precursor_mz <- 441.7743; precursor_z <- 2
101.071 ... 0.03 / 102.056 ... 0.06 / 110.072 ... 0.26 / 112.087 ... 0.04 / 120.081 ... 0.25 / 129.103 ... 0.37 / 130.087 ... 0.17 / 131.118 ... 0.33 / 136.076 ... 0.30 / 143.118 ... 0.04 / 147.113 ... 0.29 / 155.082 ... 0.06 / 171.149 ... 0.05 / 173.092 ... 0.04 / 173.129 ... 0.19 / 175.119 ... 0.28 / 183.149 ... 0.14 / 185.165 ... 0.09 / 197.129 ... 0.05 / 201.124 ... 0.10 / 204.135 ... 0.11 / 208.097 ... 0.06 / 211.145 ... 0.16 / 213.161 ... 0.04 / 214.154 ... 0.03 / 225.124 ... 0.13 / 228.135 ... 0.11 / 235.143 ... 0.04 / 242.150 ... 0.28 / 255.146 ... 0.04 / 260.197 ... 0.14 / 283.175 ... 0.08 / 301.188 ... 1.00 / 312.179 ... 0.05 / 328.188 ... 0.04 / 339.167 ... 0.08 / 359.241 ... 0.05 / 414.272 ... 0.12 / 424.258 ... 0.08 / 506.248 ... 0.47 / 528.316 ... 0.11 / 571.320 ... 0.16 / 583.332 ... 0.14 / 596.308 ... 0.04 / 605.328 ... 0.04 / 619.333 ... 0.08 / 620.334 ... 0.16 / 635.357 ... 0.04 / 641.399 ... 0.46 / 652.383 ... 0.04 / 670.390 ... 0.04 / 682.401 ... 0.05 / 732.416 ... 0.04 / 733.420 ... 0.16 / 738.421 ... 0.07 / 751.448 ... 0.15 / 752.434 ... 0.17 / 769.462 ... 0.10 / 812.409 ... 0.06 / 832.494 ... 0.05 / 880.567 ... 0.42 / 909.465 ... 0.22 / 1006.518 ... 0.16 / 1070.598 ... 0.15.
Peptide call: LQLNLPGK
P(correct): 0.99
Lower-ranked matches: none in contention
Molecular formula: C40H71N11O11 | Calculated monoisotopic mass: 881.5335 Da | Precursor error: +0.7 ppm | Share of listed intensity explained: 37% | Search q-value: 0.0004 | Neutral mass: 881.534 Da
Assigned peaks: imm(Q) = 101.071; y1-H2O = 129.103; y1-NH3 = 130.087; y1 = 147.113; y2 = 204.135; a2 = 214.154; b2-NH3 = 225.124; b2 = 242.150; y3-H2O = 283.175; y3 = 301.188; y4 = 414.272; y5 = 528.316; y6 = 641.399; y7-NH3 = 752.434; y7 = 769.462

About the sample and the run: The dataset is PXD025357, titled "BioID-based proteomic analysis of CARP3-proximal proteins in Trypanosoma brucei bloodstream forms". Sampled organism(s): Trypanosoma brucei. Sample details: material: cells; time: bloodstream form. Protease: trypsin. The instrument was Q Exactive. Multiply charged fragments may be listed at their singly charged m/z, since the data were charge-deconvoluted.